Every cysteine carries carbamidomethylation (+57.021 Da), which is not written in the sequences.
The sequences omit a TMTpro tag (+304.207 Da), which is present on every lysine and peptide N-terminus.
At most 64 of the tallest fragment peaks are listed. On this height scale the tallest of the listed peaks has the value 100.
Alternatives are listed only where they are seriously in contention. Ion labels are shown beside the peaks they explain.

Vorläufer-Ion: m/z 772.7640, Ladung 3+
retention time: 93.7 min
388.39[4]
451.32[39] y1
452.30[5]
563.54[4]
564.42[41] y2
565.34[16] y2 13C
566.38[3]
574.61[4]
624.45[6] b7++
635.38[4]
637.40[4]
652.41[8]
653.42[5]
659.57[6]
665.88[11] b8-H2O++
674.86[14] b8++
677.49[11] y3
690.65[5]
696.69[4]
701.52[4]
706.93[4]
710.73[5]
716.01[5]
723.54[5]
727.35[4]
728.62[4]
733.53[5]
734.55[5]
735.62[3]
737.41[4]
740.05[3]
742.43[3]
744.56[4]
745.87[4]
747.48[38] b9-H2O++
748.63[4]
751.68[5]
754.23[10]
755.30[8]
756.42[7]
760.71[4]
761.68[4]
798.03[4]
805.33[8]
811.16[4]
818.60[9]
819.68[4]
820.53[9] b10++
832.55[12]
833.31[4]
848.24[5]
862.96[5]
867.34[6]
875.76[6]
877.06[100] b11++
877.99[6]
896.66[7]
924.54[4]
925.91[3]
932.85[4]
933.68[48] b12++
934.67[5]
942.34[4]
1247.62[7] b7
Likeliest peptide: FFEQYEVTYQILK
Conf.: 99%
Modified residues: only the fixed ones
Calculated monoisotopic mass: 2315.2699 Da
Mass error: +0.1 ppm
Precursor neutral mass: 2315.270 Da
Residues the ladder does not order: F1-V7, Y9-Q10

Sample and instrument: Organism: Homo sapiens. Recorded for this sample: material: retina (macular punch inferior to fovea); mixed in multiplex: post-mortem interval 12 h and 18 h, 7 donors; fraction: high pH fraction 32% acetonitrile. Proteolysis was carried out with trypsin. The measurements used Orbitrap Eclipse as the mass spectrometer and CID for fragmentation. MS2 resolution: low (0.5 m/z tolerance).